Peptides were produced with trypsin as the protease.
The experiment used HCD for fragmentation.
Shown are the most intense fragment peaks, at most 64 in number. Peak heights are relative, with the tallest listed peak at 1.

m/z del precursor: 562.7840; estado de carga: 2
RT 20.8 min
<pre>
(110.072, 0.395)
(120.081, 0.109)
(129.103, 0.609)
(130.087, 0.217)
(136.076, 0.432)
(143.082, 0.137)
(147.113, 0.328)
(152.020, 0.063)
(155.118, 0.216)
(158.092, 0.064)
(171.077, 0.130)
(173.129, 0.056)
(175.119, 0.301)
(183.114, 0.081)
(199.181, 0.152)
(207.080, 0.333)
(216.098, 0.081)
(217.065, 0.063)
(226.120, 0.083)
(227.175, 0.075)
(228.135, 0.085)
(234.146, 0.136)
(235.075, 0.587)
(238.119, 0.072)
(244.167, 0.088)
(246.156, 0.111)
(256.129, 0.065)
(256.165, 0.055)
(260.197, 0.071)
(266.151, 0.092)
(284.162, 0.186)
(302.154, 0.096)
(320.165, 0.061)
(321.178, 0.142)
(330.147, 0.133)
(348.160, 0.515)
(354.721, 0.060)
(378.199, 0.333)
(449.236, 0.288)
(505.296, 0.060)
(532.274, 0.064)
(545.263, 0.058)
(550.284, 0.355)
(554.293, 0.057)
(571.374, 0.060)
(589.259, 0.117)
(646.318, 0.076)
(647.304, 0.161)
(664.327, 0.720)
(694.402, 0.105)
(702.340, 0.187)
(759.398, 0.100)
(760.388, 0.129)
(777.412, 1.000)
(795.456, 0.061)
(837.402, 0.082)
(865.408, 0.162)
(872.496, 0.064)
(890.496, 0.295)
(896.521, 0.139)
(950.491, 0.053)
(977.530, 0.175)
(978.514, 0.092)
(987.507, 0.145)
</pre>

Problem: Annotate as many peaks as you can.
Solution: {"147.113": "y1", "234.146": "y2", "321.178": "y3", "378.199": "y4", "449.236": "y5", "550.284": "y6", "664.327": "y7", "777.412": "y8", "890.496": "y9", "977.530": "y10", "235.075": "b2", "348.160": "b3", "129.103": "y1-H2O", "130.087": "y1-NH3", "532.274": "y6-H2O", "646.318": "y7-H2O", "647.304": "y7-NH3", "759.398": "y8-H2O", "760.388": "y8-NH3", "171.077": "b2-CH4SO", "217.065": "b2-H2O", "284.162": "b3-CH4SO", "330.147": "b3-H2O", "207.080": "a2", "320.165": "a3", "199.181": "int(IL-CO)", "216.098": "int(NT)", "227.175": "int(IL)", "228.135": "int(LN)"}

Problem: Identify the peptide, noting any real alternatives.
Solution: M[+15.9949]SILNTAGSSK (99%)

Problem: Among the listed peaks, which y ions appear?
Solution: y1, y2, y3, y4, y5, y6, y7, y8, y9 and y10.

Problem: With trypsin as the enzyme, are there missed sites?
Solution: The peptide contains none.

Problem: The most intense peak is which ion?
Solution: m/z 777.412 is due to y8, that is, the last 8 residues (LNTAGSSK), charge 1+.

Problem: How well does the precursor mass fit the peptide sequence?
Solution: The calculated value is m/z 562.7844, and the resulting error is -0.8 ppm.